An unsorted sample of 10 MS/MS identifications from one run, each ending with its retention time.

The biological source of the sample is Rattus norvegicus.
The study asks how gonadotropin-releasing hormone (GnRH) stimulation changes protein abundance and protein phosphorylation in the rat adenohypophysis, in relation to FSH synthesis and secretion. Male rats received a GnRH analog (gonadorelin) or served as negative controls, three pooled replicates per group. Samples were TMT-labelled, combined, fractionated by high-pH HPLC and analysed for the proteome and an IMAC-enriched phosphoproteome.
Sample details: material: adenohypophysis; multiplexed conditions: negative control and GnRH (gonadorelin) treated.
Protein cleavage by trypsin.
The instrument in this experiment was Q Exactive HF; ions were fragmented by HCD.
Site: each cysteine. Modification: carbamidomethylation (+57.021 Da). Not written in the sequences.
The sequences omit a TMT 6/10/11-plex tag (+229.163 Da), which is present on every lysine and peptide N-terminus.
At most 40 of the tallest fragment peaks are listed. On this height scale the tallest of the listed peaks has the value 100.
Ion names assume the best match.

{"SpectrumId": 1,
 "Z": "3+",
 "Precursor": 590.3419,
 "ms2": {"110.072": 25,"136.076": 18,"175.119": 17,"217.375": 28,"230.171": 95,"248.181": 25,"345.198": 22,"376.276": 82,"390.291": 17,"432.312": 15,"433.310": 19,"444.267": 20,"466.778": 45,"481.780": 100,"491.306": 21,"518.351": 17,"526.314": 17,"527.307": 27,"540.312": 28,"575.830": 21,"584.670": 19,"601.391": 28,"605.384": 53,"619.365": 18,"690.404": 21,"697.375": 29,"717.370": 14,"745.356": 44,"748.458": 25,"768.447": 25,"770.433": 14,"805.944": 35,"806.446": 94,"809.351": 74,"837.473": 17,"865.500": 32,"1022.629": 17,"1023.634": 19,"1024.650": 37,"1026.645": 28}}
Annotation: {"intact tag": 230.171, "b(1)": 345.198, "y(1)": 376.276, "b(4) 2+": 466.778, "y(2)": 491.306, "b(5) 2+": 540.312, "b(6) 2+": 575.830, "p-NH3 3+": 584.670, "y(3)": 619.365, "y(4)": 690.404, "b(8) 2+": 697.375, "y(5)": 837.473}
Proposed sequence: DKTEFAQDK, firm, 99%
RT: 24.4 min

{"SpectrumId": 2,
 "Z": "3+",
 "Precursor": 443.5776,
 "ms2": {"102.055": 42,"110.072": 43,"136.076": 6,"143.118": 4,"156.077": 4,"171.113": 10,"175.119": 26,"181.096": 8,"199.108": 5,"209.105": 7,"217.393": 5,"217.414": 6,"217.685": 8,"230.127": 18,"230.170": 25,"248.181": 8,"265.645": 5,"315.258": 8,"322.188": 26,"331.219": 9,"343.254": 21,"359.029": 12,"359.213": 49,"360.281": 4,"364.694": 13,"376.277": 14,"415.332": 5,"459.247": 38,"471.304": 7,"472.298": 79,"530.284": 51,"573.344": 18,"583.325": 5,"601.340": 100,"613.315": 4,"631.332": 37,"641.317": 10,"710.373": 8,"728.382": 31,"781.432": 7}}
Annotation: {"immonium E": 102.055, "immonium H": 110.072, "PT-CO internal": 171.113, "y(1)": 175.119, "PT-H2O internal": 181.096, "PT internal": 199.108, "AH internal": 209.105, "y(3) 2+": 230.127, "intact tag": 230.170, "y(4) 2+": 265.645, "y(2)": 322.188, "a(1)": 331.219, "b(1)": 359.213, "y(6) 2+": 364.694, "y(3)": 459.247, "b(2)": 472.298, "y(4)": 530.284, "a(3)": 573.344, "b(3)-H2O": 583.325, "b(3)": 601.340, "y(5)": 631.332, "y(6)-H2O": 710.373, "y(6)": 728.382, "b(5)-H2O": 781.432}
Proposed sequence: ELEPTAHFR, firm, 99%
RT: 24.2 min

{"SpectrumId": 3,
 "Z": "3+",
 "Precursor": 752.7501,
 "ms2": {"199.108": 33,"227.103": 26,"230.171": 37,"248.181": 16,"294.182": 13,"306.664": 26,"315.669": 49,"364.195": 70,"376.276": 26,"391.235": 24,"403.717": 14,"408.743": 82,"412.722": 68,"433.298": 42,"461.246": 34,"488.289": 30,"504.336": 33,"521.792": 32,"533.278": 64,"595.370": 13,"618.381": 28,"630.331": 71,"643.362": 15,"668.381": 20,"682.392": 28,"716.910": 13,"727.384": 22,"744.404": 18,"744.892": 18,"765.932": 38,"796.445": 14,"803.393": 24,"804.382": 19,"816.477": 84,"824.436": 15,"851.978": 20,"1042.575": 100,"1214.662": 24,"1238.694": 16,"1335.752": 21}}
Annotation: {"PT internal": 199.108, "EP internal": 227.103, "intact tag": 230.171, "PPV internal": 294.182, "y(1)": 376.276, "PPPV internal": 391.235, "y(6) 2+": 408.743, "y(2)": 433.298, "PPPPV internal": 488.289, "y(3)": 504.336, "y(8) 2+": 521.792, "b(3)": 533.278, "y(4)": 618.381, "b(4)": 630.331, "y(11) 2+": 668.381, "y(12) 2+": 716.910, "b(5)": 727.384, "a(6)": 796.445, "y(6)": 816.477, "b(6)": 824.436, "y(8)": 1042.575, "b(10)": 1214.662, "y(10)": 1238.694, "y(11)": 1335.752}
Proposed sequence: SSEPPPPPPVPEPTNAGK, firm, 99%
RT: 32.0 min

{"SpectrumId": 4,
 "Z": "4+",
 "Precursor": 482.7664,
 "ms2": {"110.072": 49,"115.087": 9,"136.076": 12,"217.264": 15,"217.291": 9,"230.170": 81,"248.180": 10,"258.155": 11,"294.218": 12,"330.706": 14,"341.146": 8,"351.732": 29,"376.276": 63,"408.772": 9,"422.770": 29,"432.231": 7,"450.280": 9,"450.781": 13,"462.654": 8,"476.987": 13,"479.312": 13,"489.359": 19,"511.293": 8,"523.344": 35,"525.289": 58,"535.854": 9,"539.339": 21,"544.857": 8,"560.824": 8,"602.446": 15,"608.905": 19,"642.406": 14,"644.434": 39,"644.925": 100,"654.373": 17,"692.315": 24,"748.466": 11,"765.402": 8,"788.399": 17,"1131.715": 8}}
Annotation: {"immonium Y": 136.076, "intact tag": 230.170, "PQD internal": 341.146, "y(1)": 376.276, "b(5) 2+": 525.289, "y(2)": 539.339, "y(3)": 654.373, "b(4)": 692.315, "y(4)-NH3": 765.402}
Proposed sequence: MSEDKPQDYK, firm, 99%
RT: 24.7 min

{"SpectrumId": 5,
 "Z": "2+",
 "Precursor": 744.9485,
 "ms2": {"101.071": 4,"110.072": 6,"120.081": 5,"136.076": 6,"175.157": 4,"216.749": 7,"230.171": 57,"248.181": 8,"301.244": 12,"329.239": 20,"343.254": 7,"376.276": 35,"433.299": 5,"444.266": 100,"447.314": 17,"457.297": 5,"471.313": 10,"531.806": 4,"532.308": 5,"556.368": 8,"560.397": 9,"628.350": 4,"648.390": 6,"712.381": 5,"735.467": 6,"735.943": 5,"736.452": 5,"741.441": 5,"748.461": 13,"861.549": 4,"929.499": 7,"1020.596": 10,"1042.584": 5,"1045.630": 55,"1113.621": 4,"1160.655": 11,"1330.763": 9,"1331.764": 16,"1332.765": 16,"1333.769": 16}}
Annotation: {"intact tag": 230.171, "a(1)": 301.244, "b(1)": 329.239, "y(1)": 376.276, "b(2)": 444.266, "y(2)": 447.314, "y(3)": 560.397, "b(4)": 628.350, "p-H2O 2+": 735.943, "b(5)": 741.441, "y(5)": 748.461, "y(6)": 861.549, "b(7)": 929.499, "b(8)": 1042.584, "y(8)": 1045.630, "b(9)": 1113.621, "y(9)": 1160.655}
Proposed sequence: VDPSLGMIAK, firm, 99%
RT: 44.9 min

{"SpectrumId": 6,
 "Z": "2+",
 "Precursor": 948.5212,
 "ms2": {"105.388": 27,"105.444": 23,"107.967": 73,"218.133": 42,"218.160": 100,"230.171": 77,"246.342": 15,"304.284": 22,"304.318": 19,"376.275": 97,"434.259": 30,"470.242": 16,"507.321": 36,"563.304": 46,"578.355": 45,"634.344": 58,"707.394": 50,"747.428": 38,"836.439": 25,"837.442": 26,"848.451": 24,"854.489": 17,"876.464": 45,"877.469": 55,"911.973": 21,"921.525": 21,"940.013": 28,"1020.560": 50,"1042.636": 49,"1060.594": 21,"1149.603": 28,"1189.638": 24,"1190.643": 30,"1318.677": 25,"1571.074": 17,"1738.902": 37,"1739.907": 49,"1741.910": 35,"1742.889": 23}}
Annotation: {"intact tag": 230.171, "y(1)": 376.275, "b(2)": 434.259, "y(2)": 507.321, "b(3)": 563.304, "y(3)": 578.355, "b(4)": 634.344, "y(4)": 707.394, "b(5)": 747.428, "y(5)": 836.439, "y(5) isotope": 837.442, "b(6)": 876.464, "p-NH3 2+": 940.013, "y(7)": 1020.560, "b(8)": 1060.594, "y(8)": 1149.603, "b(9)": 1189.638, "b(9) isotope": 1190.643, "b(10)": 1318.677}
Proposed sequence: GFEALEALEEAMK, good, 90%
RT: 55.0 min

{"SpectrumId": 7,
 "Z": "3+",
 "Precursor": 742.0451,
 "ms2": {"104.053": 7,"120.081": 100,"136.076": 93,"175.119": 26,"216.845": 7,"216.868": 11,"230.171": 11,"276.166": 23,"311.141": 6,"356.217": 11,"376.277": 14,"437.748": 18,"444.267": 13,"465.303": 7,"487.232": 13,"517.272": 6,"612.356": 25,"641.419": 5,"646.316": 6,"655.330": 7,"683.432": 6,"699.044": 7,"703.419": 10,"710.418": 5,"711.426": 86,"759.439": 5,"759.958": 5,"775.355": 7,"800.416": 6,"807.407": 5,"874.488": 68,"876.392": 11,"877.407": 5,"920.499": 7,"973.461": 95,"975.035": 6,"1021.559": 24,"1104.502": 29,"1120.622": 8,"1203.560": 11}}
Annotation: {"immonium M": 104.053, "immonium F": 120.081, "immonium Y": 136.076, "y(1)": 175.119, "intact tag": 230.171, "YF internal": 311.141, "b(2)": 444.267, "y(8) 2+": 487.232, "y(4)": 517.272, "b(4)": 612.356, "y(5)": 646.316, "a(5)": 683.432, "b(5)": 711.426, "y(6)": 775.355, "b(6)": 874.488, "y(8)": 973.461, "b(7)": 1021.559, "y(9)": 1104.502, "b(8)": 1120.622, "y(10)": 1203.560}
Proposed sequence: DVPAVYFVMPTEENIDR, firm, 99%
RT: 49.6 min

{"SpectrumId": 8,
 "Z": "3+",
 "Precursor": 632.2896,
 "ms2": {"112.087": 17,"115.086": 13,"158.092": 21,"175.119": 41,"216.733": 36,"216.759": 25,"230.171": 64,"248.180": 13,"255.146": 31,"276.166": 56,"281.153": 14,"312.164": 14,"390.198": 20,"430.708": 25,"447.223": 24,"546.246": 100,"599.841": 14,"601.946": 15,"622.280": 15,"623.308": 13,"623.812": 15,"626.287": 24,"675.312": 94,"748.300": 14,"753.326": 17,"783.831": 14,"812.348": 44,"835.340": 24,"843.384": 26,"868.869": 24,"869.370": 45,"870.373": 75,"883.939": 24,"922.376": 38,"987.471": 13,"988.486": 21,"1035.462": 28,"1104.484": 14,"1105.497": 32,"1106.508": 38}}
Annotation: {"immonium R-NH3": 112.087, "y(1)-NH3": 158.092, "y(1)": 175.119, "intact tag": 230.171, "y(2)-NH3": 255.146, "y(3)-NH3": 312.164, "b(1)": 390.198, "b(5) 2+": 430.708, "b(2)": 447.223, "y(5)": 546.246, "p-H2O 3+": 626.287, "b(10) 2+": 675.312, "y(7)": 748.300, "y(14) 2+": 753.326, "b(12) 2+": 783.831, "b(13) 2+": 812.348, "y(8)": 835.340, "b(5)-NH3": 843.384, "y(9)": 922.376, "y(10)": 1035.462}
Proposed sequence: CGPCRLSSSDCGGPR, firm, 99%
RT: 13.3 min

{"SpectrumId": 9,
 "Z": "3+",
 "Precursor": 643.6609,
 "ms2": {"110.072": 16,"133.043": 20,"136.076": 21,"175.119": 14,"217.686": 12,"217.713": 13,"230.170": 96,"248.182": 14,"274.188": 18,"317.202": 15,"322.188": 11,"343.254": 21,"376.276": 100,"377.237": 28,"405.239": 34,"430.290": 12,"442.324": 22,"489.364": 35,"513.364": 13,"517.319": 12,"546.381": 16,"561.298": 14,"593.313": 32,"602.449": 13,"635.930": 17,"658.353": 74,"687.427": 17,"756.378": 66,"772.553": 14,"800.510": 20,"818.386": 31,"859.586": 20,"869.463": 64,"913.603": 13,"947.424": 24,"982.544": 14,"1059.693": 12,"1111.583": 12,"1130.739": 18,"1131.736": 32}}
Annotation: {"immonium C(cam)": 133.043, "immonium Y": 136.076, "y(1)": 175.119, "intact tag": 230.170, "y(2)": 274.188, "b(1)": 377.237, "y(5)": 561.298, "b(3)": 593.313, "y(6)": 658.353, "b(4)": 756.378, "y(7)": 818.386, "b(5)": 869.463, "y(8)": 947.424, "b(6)": 982.544, "b(7)": 1111.583}
Proposed sequence: FSEYLLECPSAEVR, firm, 99%
RT: 46.9 min

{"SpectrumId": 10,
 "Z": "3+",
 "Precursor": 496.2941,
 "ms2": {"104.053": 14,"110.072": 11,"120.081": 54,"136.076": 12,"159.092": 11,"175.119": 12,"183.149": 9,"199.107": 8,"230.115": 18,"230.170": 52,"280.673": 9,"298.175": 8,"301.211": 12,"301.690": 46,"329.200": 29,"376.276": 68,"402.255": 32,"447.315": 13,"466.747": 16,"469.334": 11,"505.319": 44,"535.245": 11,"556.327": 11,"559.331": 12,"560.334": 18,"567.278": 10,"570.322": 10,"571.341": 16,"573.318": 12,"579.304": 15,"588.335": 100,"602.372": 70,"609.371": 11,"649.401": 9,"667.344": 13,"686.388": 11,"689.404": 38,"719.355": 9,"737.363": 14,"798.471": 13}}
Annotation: {"immonium W": 159.092, "intact tag": 230.170, "PLS internal": 298.175, "b(1)": 301.211, "y(3) 2+": 301.690, "y(1)": 376.276, "b(2)": 402.255, "y(2)": 505.319, "b(3)-H2O": 570.322, "b(3)": 588.335, "y(3)": 602.372, "y(4)": 689.404, "b(5)": 798.471}
Proposed sequence: ATWPLSPEK, firm, 99%
RT: 42.3 min